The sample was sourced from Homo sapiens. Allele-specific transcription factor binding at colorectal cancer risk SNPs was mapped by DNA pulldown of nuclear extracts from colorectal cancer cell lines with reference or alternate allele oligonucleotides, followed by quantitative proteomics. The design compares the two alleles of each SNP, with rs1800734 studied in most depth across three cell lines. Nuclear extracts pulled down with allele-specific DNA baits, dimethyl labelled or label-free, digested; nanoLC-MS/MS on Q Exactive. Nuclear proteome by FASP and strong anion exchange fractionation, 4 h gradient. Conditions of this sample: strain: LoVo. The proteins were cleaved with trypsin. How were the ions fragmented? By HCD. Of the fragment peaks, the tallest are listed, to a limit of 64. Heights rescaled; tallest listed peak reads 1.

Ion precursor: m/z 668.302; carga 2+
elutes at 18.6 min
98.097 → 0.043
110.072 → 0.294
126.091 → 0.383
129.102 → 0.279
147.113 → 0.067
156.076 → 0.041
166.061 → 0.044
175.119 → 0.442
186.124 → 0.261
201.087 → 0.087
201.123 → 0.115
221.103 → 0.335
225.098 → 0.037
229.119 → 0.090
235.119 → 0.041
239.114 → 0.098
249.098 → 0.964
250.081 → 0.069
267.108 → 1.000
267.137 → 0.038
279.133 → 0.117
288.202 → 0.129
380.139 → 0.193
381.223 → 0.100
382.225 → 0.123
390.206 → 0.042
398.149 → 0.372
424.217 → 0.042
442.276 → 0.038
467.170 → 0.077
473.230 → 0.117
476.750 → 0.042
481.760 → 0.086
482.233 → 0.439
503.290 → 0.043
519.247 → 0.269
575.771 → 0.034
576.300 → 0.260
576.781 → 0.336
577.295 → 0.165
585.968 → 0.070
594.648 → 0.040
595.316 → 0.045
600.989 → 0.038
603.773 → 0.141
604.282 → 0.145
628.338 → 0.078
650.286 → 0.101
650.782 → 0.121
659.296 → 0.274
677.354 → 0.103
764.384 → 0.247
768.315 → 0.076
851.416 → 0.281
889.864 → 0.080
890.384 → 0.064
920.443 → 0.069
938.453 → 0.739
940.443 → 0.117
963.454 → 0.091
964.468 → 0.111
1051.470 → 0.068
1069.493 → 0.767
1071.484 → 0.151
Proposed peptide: EHMSSSSSLQSR [99%]
Matched intensity: 54%
Observed mass: 1334.589 Da
Peak identities:
110.07,Imm-H
175.12,y1
201.12,internal SL
239.11,a2
249.10,b2-H2O
267.11,b2
380.14,b3-H2O
390.21,y3
398.15,b3
467.17,b4-H2O
503.29,y4
603.77,y11++
659.30,p-H2O++
677.35,y6
764.38,y7
851.42,y8
920.44,y9-H2O
938.45,y9
1051.47,y10-H2O
1069.49,y10